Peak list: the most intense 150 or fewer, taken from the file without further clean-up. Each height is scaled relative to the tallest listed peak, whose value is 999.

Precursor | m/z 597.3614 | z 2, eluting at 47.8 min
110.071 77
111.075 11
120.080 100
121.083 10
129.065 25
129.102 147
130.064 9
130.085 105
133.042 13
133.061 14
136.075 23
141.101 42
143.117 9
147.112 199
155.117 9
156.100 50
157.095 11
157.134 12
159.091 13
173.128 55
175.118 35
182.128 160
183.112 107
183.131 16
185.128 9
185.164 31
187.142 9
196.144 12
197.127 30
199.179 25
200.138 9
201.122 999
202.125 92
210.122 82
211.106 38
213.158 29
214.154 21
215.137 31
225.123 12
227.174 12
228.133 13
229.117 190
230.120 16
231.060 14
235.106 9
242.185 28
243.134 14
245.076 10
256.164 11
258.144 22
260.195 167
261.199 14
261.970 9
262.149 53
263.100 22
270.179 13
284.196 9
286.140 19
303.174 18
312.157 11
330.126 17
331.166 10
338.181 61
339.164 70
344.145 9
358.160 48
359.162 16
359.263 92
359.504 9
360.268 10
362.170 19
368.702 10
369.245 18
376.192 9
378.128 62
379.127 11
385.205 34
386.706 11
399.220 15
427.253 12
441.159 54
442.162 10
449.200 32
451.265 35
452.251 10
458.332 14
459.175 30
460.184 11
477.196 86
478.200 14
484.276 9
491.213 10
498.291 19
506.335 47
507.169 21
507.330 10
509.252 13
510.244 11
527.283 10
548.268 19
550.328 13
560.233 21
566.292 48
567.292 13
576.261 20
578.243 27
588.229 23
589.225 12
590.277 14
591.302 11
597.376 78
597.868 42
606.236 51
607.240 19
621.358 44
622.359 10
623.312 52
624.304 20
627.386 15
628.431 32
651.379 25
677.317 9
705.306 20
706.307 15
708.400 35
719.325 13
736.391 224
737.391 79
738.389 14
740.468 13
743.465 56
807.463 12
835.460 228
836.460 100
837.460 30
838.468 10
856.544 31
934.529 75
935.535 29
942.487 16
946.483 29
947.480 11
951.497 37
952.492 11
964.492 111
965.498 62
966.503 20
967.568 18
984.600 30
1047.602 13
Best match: not identified
Precursor neutral mass: 1192.708 Da

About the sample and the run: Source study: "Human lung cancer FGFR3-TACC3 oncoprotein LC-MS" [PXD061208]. organism=Homo sapiens. Conditions of this sample: strain: A549; material: cell lysate immunoprecipitate; genotype: FGFR3 overexpression; extract: anti-FLAG immunoprecipitation. The digesting enzyme was trypsin. Mass spectrometer Orbitrap Exploris 480, fragmentation HCD.